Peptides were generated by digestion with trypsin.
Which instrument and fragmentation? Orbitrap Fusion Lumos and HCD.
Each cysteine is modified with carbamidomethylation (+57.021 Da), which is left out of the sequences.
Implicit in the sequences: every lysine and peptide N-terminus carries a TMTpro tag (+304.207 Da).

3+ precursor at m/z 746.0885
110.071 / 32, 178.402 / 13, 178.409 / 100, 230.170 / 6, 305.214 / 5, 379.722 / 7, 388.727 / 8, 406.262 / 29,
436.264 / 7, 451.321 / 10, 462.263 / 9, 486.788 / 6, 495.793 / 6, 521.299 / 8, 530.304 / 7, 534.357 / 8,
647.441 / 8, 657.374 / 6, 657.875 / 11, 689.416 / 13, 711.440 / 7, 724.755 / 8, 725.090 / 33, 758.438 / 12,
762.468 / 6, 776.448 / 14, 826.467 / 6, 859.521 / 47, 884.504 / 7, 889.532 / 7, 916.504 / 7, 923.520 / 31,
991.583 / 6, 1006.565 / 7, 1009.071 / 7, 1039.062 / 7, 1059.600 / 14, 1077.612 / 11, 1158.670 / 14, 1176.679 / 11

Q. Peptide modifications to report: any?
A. Yes. To report: oxidation on M14.

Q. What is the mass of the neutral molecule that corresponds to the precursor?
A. Take the m/z, subtract 1.00728, multiply what remains by 3, and you get 2235.244 Da.

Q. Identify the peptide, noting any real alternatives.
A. TPSVSLTSVHPDLM[Oxidation]K, very high

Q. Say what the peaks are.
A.
451.321 y1
711.440 y3
826.467 y4
923.520 y5
462.263 y5++
406.262 b1
689.416 b4
776.448 b5
889.532 b6
1077.612 b8
1176.679 b9
657.374 b10++
534.357 y2-CH4SO
647.441 y3-CH4SO
762.468 y4-CH4SO
859.521 y5-CH4SO
758.438 b5-H2O
1059.600 b8-H2O
1158.670 b9-H2O
724.755 precursor-CH4SO+++
110.071 imm. H
305.214 whole tag

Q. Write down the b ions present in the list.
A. b1, b4, b5, b6, b8, b9 and b10.

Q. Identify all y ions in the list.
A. y1, y3, y4 and y5.

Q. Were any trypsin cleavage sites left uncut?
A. None.